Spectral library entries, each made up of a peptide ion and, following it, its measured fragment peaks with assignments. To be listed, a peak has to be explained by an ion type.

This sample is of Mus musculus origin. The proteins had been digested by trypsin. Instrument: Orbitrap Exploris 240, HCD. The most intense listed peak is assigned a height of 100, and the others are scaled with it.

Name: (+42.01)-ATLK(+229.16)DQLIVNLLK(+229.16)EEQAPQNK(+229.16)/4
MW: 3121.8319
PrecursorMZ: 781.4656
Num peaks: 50
214.1187 6 VN internal
215.1026 14 b2
226.1187 11 PQ internal
230.1699 45 cleaved tag
244.0929 12 DQ internal
310.1762 9 b3-H2O
327.2029 7 IVN internal
328.1869 8 b3
334.2206 11 b4-H2O(2+)
343.2262 19 b4(2+)
349.7056 10 y4-NH3(2+)
358.2187 39 y4(2+)
376.2759 17 y1
391.7340 12 b5-H2O(2+)
400.7377 5 b5(2+)
455.7607 10 b6-H2O(2+)
464.7661 10 b6(2+)
471.3497 6 LK(+229.16) internal
473.2918 11 y2-NH3
490.3192 46 y2
521.3104 33 b7(2+)
577.8526 5 b8(2+)
601.3511 29 y3-NH3
618.3777 18 y3
685.4449 24 b4
698.4773 5 NLLK(+229.16) internal
714.4326 12 LK(+229.16)DQ internal
715.4305 100 y4
729.4348 6 LK(+229.16)EE internal
740.9515 7 b11(2+)
741.4531 7 b11(2+) M+1
744.4091 6 K(+229.16)EEQ internal
765.4380 21 y9(2+)
786.4678 22 y5
800.4721 26 b5
821.9805 28 y10(2+)
878.5230 10 y11(2+)
900.5356 10 a6
914.5257 6 y6
927.0324 7 y12-NH3(2+)
928.5298 62 b6
935.5440 36 y12(2+)
985.0781 28 y13(2+)
1013.6213 8 a7
1041.6163 67 b7
1105.1659 9 b15(2+)
1154.6993 16 b8
1155.7045 16 b8 M+1
1169.1947 12 b16(2+)
1172.6144 7 y8
Probability: 99%

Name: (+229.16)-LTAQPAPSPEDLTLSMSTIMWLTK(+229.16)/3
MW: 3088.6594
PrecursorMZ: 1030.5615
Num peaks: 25
159.0914 6 W immonium
227.1018 6 PE internal
230.1688 19 cleaved tag
342.1290 16 PED internal
376.2756 27 y1
411.1859 7 PSPE internal
455.2117 9 PEDL internal
477.3238 52 y2
515.3394 11 b3
526.2135 23 PSPED internal
590.4075 33 y3
615.4029 6 a4
639.2975 10 PSPEDL internal
643.3987 70 b4
776.4880 31 y4
783.4962 7 a6
811.4877 100 b6
907.5286 33 y5
995.5729 38 b8
1020.6131 8 y6
1121.6627 11 y7
1208.6959 8 y8
1279.6699 6 y21-NH3(2+)
1336.7063 10 b11
1449.7739 8 b12
Probability: 99%

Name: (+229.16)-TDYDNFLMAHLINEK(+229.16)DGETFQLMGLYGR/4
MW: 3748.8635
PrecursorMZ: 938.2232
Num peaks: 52
110.0710 100 H immonium
120.0805 77 F immonium
136.0754 9 Y immonium
175.1185 8 y1
181.1080 6 AH-CO internal
209.1028 9 AH internal
223.1549 8 HL-CO internal
230.1696 16 cleaved tag
232.1399 5 y2
251.1497 11 HL internal
322.1867 7 AHL internal
340.1431 7 MAH internal
378.1764 4 y3-NH3
395.2030 5 y3
446.2440 14 b2
453.2269 4 LMAH internal
508.2874 3 y4
565.3084 14 y5
609.3065 8 b3
696.3486 15 y6
716.3764 3 NEK(+229.16)D internal
719.3356 13 b10(2+)
724.3337 31 b4
775.8771 6 b11(2+)
776.3791 7 b11(2+) M+1
809.4333 11 y7
817.4258 4 y19(3+)
832.4202 3 b12(2+)
838.3764 75 b5
922.4798 9 y14(2+)
957.4493 14 a6
985.4445 69 b6
987.0016 6 y15(2+)
1035.5153 5 y16-NH3(2+)
1044.0229 24 y16(2+)
1070.5327 5 a7
1084.5570 6 y9
1091.5618 3 y17-H2O(2+)
1092.0588 5 y17-NH3(2+)
1098.5286 41 b7
1100.5641 49 y17(2+)
1148.5974 6 y18-NH3(2+)
1157.1078 34 y18(2+)
1185.6082 9 y10
1217.1293 4 y19-NH3(2+)
1225.6367 19 y19(2+)
1229.5686 24 b8
1261.1550 15 y20(2+)
1300.6062 38 b9
1326.6747 10 y21(2+)
1371.6699 25 y12
1486.6953 7 y13
Probability: 99%